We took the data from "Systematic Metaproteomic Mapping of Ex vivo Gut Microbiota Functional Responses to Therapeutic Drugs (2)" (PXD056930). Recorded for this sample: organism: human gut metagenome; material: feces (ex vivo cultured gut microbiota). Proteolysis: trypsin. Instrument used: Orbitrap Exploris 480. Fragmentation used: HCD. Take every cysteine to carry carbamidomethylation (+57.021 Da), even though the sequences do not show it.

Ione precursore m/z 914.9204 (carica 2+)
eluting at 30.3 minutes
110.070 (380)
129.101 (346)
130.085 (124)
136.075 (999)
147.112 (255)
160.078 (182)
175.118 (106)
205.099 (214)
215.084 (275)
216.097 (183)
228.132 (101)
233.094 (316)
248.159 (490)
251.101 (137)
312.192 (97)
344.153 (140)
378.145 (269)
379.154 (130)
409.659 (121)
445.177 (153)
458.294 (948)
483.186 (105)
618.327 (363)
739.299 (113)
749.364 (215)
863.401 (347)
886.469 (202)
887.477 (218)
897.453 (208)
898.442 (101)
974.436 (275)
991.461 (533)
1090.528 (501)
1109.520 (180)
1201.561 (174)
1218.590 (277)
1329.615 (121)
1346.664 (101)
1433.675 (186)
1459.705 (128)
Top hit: MTYSQQVQNMCPITK - 0.99
PTMs: only the fixed ones | Chemical formula: C76H125N21O25S3 | Error: -3.0 ppm | Precursor neutral mass: 1827.826 Da | Stretches of unproven order: M1-T2, P12-I13
Peak identities:
- y_1, 147.112
- y_2, 248.159
- y_4, 458.294
- y_5, 618.327
- y_6, 749.364
- y_7, 863.401
- y_8, 991.461
- y_9, 1090.528
- y_10, 1218.590
- y_12, 1433.675
- b_2, 233.094
- b_4, 483.186
- b_6, 739.299
- y_1-H2O, 129.101
- y_1-NH3, 130.085
- y_8-NH3, 974.436
- y_10-NH3, 1201.561
- y_11-NH3, 1329.615
- b_2-H2O, 215.084
- b_3-H2O, 378.145
- a_2, 205.099
- int SQ, 216.097
- int QV, 228.132
- int YS, 251.101
- int PIT, 312.192
- int SQQ, 344.153
- Y immonium, 136.075